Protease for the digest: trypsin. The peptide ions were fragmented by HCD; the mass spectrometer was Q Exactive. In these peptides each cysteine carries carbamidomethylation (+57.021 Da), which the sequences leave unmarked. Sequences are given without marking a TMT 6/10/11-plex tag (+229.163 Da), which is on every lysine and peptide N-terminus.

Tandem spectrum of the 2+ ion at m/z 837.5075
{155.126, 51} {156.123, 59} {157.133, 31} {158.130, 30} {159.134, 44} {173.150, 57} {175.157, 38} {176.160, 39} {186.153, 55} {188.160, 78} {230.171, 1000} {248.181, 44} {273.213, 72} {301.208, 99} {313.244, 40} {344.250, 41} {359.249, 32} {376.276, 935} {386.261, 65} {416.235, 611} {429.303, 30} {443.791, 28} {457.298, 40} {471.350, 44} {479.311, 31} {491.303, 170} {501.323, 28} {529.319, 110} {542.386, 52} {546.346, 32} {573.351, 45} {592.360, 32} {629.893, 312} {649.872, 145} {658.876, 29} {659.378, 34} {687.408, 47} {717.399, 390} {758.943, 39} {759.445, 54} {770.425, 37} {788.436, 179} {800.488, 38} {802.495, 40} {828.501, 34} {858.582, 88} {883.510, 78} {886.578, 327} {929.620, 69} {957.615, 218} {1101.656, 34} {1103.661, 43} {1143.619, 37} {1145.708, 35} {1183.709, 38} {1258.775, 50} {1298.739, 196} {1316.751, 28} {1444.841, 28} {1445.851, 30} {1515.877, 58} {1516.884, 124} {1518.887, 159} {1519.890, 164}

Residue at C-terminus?
Lysine [K].

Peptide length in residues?
The peptide is 9 residues long.

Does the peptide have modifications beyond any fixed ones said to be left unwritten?
None to report.

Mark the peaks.
230.171: cleaved tag | 273.213: a(1) | 301.208: b(1) | 359.249: y(1)-NH3 | 376.276: y(1) | 416.235: b(2) | 429.303: int. KA | 443.791: b(4)(2+) | 471.350: int. IK | 479.311: b(5)(2+) | 491.303: y(2) | 501.323: a(3) | 529.319: b(3) | 542.386: int. IKA | 573.351: y(6)(2+) | 592.360: b(7)(2+) | 629.893: y(7)(2+) | 649.872: b(8)(2+) | 687.408: y(8)(2+) | 717.399: y(4) | 770.425: y(5)-H2O | 788.436: y(5) | 828.501: p-H2O(2+) | 858.582: a(4) | 886.578: b(4) | 929.620: a(5) | 957.615: b(5) | 1183.709: b(7) | 1258.775: y(7) | 1298.739: b(8)

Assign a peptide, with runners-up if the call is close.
{"ADIKAPEDK": 0.99}

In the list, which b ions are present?
b1, b2, b3, b4, b5, b7 and b8.

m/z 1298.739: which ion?
The peak at m/z 1298.739 belongs to b(8), i.e. the first 8 residues (ADIKAPED), charge 1+.